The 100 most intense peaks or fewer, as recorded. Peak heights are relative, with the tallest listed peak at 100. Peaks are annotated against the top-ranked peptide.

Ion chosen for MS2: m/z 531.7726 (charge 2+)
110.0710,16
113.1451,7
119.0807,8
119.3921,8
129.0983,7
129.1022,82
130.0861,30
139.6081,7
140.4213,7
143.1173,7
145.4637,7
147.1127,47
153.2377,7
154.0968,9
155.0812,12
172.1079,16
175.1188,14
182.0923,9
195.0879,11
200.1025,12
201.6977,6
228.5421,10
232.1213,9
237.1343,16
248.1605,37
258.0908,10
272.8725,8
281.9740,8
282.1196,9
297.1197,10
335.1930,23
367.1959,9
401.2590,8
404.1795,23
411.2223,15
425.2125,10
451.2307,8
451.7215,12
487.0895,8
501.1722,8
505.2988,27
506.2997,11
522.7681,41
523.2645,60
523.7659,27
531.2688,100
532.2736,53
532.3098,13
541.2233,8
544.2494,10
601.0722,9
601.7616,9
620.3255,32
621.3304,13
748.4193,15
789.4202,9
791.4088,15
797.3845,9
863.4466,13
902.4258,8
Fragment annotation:
129.10 → y1-H2O
130.09 → y1-NH3
147.11 → y1
172.11 → a2
182.09 → b2-H2O
200.10 → b2
248.16 → y2
297.12 → b3-H2O
335.19 → y3
425.21 → b4-H2O
505.30 → y5
506.30 → y5 isotope
522.77 → precursor-H2O^2
523.26 → precursor-NH3^2
523.77 → precursor-NH3^2 isotope
541.22 → b5-NH3
620.33 → y6
621.33 → y6 isotope
748.42 → y7
797.38 → b8-H2O
863.45 → y8
Sequence: QADKN[+0.9840]GISTK, probability 99%
Theoretical neutral mass: 1061.5353 Da
Explained intensity: 51%
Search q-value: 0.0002
Species: Bos taurus
Neutral mass: 1061.531 Da

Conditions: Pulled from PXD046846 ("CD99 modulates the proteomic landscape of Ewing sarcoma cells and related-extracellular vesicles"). Sample organism: Homo sapiens. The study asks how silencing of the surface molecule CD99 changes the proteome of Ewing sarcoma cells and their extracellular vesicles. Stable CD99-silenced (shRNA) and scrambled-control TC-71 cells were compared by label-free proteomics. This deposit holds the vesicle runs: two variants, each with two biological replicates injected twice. Sample details: strain: TC-71; material: extracellular vesicles from cell culture medium; health: Ewing sarcoma; medium: IMDM with 10% vesicle-depleted fetal bovine serum; time: 24 h conditioning; extract: RIPA lysate, tryptic digest. For digestion, trypsin was used. The instrument was Q Exactive.